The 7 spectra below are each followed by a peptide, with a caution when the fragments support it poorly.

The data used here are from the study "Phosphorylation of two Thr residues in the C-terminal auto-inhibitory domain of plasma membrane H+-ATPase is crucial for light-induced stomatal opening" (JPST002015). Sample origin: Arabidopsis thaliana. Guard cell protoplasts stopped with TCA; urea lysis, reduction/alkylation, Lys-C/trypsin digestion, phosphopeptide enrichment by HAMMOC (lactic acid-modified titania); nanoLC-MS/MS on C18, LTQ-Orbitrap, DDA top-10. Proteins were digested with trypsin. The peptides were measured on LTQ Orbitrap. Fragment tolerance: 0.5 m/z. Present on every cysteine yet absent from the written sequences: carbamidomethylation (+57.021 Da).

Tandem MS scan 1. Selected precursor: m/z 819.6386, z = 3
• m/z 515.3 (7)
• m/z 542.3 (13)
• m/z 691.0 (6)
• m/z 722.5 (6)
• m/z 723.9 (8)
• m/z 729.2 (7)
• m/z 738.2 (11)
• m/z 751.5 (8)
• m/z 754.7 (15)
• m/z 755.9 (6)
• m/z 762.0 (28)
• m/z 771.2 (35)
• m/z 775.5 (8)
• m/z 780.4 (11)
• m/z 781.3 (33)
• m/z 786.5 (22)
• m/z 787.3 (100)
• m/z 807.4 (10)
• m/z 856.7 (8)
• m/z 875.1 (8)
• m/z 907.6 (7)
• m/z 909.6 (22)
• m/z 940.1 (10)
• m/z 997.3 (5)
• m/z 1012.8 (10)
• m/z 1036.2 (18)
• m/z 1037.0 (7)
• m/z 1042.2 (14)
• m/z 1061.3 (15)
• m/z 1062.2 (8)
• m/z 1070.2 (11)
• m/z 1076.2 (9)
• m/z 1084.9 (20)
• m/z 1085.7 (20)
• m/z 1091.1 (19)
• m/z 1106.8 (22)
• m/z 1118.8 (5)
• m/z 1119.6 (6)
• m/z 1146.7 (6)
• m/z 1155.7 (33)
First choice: GYDGADS[Phospho]PIRES[Phospho]PSRS[Phospho]PPAEE [0.40] or GYDGADS[Phospho]PLRES[Phospho]PSRS[Phospho]PPAEE [0.40] or GYDGADS[Phospho]PIRES[Phospho]PS[Phospho]RSPPAEE [0.05] or GYDGADS[Phospho]PIRESPS[Phospho]RS[Phospho]PPAEE [0.05]
Peak labels, assuming the first:
| m/z | ion |
|---|---|
| 542.3 | y5 |
| 751.5 | y12^2 |
| 787.3 | precursor-H3PO4^3 |
| 856.7 | y14^2 |
| 875.1 | b15^2 |
| 909.6 | b16-H3PO4^2 |
| 940.1 | y15^2 |
| 997.3 | y16^2 |
| 1042.2 | b19-H3PO4^2 |
| 1061.3 | y18^2 |
| 1070.2 | y19-H3PO4^2 |
| 1091.1 | b19^2 |
| 1106.8 | b20-H3PO4^2 |
| 1118.8 | y19^2 |
| 1155.7 | b20^2 |

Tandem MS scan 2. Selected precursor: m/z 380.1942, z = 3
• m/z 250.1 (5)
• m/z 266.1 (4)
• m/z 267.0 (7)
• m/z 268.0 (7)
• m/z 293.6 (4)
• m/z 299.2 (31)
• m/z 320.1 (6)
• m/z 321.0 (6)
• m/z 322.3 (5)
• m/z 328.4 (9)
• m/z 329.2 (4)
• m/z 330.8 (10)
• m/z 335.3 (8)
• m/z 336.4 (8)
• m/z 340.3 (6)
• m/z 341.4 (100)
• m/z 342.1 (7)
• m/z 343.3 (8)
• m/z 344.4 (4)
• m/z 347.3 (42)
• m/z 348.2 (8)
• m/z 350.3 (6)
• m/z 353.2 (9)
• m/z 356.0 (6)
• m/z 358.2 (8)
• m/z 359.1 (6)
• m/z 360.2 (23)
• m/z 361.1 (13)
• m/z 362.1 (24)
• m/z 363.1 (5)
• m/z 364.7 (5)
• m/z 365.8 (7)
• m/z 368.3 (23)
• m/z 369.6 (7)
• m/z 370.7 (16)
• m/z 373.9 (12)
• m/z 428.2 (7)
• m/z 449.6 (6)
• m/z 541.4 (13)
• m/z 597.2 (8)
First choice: no peptide assigned

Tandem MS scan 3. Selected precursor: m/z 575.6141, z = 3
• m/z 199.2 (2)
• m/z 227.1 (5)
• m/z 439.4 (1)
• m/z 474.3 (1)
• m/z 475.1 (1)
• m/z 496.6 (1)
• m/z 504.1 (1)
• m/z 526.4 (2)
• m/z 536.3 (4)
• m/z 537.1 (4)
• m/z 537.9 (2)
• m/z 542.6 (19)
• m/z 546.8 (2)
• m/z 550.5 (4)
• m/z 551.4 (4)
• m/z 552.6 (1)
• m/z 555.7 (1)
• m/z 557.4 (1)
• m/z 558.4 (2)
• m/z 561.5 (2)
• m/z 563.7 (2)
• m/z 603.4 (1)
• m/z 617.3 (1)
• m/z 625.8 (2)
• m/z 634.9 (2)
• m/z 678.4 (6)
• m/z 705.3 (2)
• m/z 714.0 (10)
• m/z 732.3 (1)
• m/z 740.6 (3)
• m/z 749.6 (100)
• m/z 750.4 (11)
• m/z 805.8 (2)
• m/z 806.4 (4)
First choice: ILAASSSQEPSNKS[Phospho]PK via the M+1 peak [0.65] or ILAASS[Phospho]SQEPSNKSPK via the M+1 peak [0.05] or ILAASSS[Phospho]QEPSNKSPK via the M+1 peak [0.05] or ILAASSSQEPS[Phospho]NKSPK via the M+1 peak [0.05]
Peak labels, assuming the first:
| m/z | ion |
|---|---|
| 199.2 | a2 |
| 536.3 | b11^2 |
| 678.4 | y12^2 |
| 714.0 | y13^2 |
| 749.6 | y14^2 |
| 806.4 | y15^2 |

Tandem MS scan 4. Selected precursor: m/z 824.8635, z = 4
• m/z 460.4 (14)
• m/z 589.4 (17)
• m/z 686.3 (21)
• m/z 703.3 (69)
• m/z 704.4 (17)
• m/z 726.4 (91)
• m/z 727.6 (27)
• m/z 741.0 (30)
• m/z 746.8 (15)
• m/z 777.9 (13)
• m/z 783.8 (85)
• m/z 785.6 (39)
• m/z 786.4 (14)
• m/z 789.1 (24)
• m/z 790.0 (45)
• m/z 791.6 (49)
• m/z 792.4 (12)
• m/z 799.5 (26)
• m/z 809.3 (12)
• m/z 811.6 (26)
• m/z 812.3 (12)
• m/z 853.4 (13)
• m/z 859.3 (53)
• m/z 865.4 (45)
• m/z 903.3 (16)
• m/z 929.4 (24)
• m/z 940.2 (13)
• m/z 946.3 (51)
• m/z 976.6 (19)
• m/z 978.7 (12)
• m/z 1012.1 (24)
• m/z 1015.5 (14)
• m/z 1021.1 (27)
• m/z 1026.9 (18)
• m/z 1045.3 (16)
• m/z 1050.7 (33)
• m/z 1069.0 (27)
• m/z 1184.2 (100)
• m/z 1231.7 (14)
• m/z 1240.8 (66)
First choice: TNES[Phospho]GEEMLKEHEEEVANTELLNENGAAK via the M+1 peak [0.70] or T[Phospho]NESGEEMLKEHEEEVANTELLNENGAAK via the M+1 peak [0.15]
Peak labels, assuming the first:
| m/z | ion |
|---|---|
| 460.4 | y5 |
| 589.4 | y6 |
| 686.3 | y7-NH3 |
| 703.3 | y7 |
| 704.4 | y7 isotope |
| 746.8 | b19^3 |
| 790.0 | b20^3 |
| 809.3 | b7-H2O |
| 853.4 | b14-H2O^2 |
| 865.4 | b22^3 |
| 903.3 | b23^3 |
| 929.4 | y9 |
| 940.2 | b8-H2O or b24-H2O^3 |
| 946.3 | b24^3 |
| 976.6 | b16^2 |
| 1012.1 | b17^2 |
| 1026.9 | b27^3 |
| 1050.7 | b28^3 |
| 1069.0 | b18^2 |
| 1184.2 | b20^2 |
| 1231.7 | b21-H2O^2 |
| 1240.8 | b21^2 |

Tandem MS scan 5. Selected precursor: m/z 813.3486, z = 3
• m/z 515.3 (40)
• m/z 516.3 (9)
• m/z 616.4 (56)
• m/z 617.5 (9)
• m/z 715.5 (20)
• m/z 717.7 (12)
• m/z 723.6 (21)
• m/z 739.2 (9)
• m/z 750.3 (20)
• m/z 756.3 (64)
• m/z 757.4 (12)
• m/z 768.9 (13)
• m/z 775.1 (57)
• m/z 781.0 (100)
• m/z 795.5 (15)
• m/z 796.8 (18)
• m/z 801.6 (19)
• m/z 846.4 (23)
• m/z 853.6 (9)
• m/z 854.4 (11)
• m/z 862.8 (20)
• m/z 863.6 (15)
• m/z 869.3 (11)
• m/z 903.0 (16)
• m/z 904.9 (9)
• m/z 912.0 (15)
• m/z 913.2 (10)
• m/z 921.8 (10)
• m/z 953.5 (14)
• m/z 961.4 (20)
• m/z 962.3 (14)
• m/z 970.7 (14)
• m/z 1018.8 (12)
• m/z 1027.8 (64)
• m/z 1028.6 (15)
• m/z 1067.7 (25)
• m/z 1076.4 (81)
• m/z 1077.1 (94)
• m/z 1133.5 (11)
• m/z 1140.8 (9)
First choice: ATNPDSN[Deamidated]GS[Phospho]SHGTGLDMVTPVSGR [0.90]
Modifications: deamidation on N7 and phosphorylation on S9; Calculated mass: 2437.0217 Da; Error: +0.9 ppm; Cleavages seen: 10 of 23
Peak labels:
| m/z | ion |
|---|---|
| 515.3 | y5 |
| 516.3 | y5 isotope |
| 616.4 | y6 |
| 617.5 | y6 isotope |
| 715.5 | y7 |
| 739.2 | b15^2 |
| 756.3 | y22^3 |
| 781.0 | precursor-H3PO4^3 |
| 796.8 | b16^2 |
| 846.4 | y8 |
| 862.8 | b17^2 or b18-H3PO4^2 |
| 869.3 | y17^2 |
| 903.0 | b18-H2O^2 |
| 912.0 | b18^2 |
| 953.5 | b19-H2O^2 |
| 961.4 | y9 |
| 962.3 | y9 isotope |
| 970.7 | y19^2 |
| 1027.8 | y20^2 |
| 1076.4 | y21^2 |
| 1133.5 | y22^2 |

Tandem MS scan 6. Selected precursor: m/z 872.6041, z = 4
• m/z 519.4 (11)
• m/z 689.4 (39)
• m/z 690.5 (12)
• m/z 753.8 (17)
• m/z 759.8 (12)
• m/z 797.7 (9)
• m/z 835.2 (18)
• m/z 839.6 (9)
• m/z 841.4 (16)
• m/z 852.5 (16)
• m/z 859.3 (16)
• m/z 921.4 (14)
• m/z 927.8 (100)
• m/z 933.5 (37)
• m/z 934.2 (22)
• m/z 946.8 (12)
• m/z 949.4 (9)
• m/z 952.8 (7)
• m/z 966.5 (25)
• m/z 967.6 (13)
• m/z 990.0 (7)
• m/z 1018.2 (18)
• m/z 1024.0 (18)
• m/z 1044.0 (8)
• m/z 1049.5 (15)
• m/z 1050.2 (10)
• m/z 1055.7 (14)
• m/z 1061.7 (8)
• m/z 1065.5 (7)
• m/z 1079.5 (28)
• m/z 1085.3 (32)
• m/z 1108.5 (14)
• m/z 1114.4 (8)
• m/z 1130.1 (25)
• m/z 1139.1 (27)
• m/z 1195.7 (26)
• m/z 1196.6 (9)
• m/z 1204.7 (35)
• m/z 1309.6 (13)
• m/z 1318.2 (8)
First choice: EIS[Phospho]HDSS[Phospho]DEEDGDGGKNTNEMLNYGLTIASK via the M+1 peak [0.20] or EIS[Phospho]HDS[Phospho]SDEEDGDGGKNTNEMLNYGLTIASK via the M+1 peak [0.20] or EISHDS[Phospho]S[Phospho]DEEDGDGGKNTNEMLNYGLTIASK via the M+1 peak [0.20] or EIS[Phospho]HDSSDEEDGDGGKNT[Phospho]NEMLNYGLTIASK via the M+1 peak [0.10]
Peak labels, assuming the first:
| m/z | ion |
|---|---|
| 519.4 | y5 |
| 689.4 | y7 |
| 690.5 | y7 isotope |
| 759.8 | b20^3 |
| 835.2 | y15^2 |
| 852.5 | y8 |
| 927.8 | y17^2 |
| 933.5 | b24^3 |
| 949.4 | y9-NH3 |
| 966.5 | y9 |
| 967.6 | y9 isotope |
| 990.0 | b26^3 |
| 1024.0 | b27^3 |
| 1065.5 | b19-H2O^2 |
| 1079.5 | y10 |
| 1085.3 | b29^3 |
| 1130.1 | b20-H2O^2 |
| 1139.1 | b20^2 |
| 1204.7 | b21^2 |
| 1318.2 | b23^2 |

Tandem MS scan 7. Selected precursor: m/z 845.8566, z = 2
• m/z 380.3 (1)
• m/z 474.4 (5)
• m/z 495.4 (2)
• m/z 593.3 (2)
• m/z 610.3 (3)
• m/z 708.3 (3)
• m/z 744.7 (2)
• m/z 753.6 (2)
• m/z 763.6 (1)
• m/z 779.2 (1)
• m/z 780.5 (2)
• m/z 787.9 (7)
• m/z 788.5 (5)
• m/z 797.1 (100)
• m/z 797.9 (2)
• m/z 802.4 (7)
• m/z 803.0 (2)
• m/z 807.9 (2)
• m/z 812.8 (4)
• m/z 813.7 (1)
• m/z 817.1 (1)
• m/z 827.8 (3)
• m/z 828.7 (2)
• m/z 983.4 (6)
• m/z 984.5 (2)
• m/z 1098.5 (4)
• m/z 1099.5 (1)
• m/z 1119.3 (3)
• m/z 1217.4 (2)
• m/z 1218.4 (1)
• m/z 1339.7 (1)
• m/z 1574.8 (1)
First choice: PRGS[Phospho]DDGYSSDSVLR [0.99]
Modifications: phosphorylation on S4; Calculated mass: 1689.6996 Da; Error: -0.5 ppm; Cleavages seen: 3 of 14
Peak labels:
| m/z | ion |
|---|---|
| 380.3 | b4-H3PO4 |
| 474.4 | y4 |
| 495.4 | b5-H3PO4 |
| 610.3 | b6-H3PO4 |
| 708.3 | b6 |
| 788.5 | y14-H2O^2 |
| 797.1 | precursor-H3PO4^2 |
| 983.4 | y9 |
| 984.5 | y9 isotope |
| 1098.5 | y10 |
| 1099.5 | y10 isotope |
| 1119.3 | b11-H3PO4 |
| 1217.4 | b11 |
| 1218.4 | b11 isotope |
| 1339.7 | y13-H3PO4 |